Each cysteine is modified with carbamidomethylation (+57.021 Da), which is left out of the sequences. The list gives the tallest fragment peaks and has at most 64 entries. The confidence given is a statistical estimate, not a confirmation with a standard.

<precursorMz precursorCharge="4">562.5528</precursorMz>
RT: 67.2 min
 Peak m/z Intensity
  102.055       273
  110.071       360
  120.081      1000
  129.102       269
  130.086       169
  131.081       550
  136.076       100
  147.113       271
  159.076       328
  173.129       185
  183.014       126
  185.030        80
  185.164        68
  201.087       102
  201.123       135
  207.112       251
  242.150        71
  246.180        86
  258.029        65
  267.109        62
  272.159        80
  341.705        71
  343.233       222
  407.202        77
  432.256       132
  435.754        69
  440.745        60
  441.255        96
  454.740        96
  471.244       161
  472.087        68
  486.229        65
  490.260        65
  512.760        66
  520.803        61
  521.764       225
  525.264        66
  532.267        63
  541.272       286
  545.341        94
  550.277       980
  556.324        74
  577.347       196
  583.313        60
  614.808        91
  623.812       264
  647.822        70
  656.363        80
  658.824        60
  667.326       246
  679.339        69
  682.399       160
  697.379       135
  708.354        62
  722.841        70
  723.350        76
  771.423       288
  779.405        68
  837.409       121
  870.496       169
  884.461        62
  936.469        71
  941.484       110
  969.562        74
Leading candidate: SALVEHEAVAEAAVVGHPHPVK - 0.99
Chemical formula: C100H159N29O30 | Theoretical neutral mass: 2246.1808 Da | Bond coverage: 15 of 21 | Measured neutral mass: 2246.182 Da | Order not shown by the fragments: S1-A2, V4-E5, H6-A8, A10-E11, G16-H17
Peak identities: 102.055 -> immonium E, 110.071 -> immonium H, 129.102 -> y(1)-H2O, 130.086 -> y(1)-NH3, 131.081 -> a(2), 147.113 -> y(1), 159.076 -> b(2), 242.150 -> int(AVA), 246.180 -> y(2), 272.159 -> b(3), 343.233 -> y(3), 435.754 -> y(8)++, 520.803 -> y(10)++, 556.324 -> y(11)++, 577.347 -> y(5), 583.313 -> y(17)+++, 656.363 -> y(13)++, 697.379 -> y(6)-NH3, 771.423 -> y(7), 837.409 -> b(8), 870.496 -> y(8), 884.461 -> b(18)++, 936.469 -> b(9), 969.562 -> y(9)

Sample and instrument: Species: Homo sapiens. Fragmentation was done with HCD.